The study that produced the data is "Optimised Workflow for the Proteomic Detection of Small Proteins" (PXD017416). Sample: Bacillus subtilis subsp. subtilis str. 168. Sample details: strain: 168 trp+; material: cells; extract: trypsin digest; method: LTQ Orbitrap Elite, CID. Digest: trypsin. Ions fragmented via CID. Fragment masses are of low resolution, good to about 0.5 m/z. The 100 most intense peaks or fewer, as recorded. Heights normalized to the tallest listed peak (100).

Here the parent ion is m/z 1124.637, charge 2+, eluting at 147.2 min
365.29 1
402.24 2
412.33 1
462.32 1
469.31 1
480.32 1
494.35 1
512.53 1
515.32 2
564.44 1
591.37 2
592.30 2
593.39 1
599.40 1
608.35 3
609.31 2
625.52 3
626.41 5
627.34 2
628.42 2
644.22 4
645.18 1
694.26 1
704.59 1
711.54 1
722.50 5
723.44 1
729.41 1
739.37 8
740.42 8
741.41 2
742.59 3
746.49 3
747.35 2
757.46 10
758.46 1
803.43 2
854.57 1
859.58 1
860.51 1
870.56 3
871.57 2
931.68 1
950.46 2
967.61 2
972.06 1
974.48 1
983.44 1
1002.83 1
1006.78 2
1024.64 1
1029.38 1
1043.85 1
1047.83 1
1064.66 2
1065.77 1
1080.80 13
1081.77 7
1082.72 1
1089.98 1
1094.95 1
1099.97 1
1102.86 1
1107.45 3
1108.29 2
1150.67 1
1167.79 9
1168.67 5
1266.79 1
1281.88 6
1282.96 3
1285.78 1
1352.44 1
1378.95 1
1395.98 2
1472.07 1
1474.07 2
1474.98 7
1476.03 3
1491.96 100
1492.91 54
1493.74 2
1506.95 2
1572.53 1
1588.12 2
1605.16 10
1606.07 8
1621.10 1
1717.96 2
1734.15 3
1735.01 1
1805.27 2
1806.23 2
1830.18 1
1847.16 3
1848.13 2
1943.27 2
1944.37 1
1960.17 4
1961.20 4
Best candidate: NSIESLLPLNSPIQNILINR 0.99
Formula: C99H170N28O31
Matched intensity: 72%
Bonds covered: 11 of 19
From protein: Heptaprenyl diphosphate synthase component 1 (hepS, P31112)
Observed mass: 2247.259 Da
Order taken from the database: N1-E4, S5-L6, P8-L9, P12-I13, N15-I16, N19-R20
Ions assigned:
mz,ion
515.32,y4
742.59,y6
870.56,y7
1080.80,y9
1167.79,y10
1281.88,y11
1491.96,y13
746.49,y13++
1605.16,y14
1805.27,y16
644.22,b6
757.46,b7
1506.95,b14
1734.15,b16
1847.16,b17
1960.17,b18
1474.07,y13-H2O
1474.98,y13-NH3
626.41,b6-H2O
739.37,b7-H2O
740.42,b7-NH3
645.18,b6 isotope
741.41,b7-NH3 isotope
758.46,b7 isotope
871.57,y7 isotope
1282.96,y11 isotope
1476.03,y13-NH3 isotope
1492.91,y13 isotope
1606.07,y14 isotope
1735.01,b16 isotope
1806.23,y16 isotope
1848.13,b17 isotope
1961.20,b18 isotope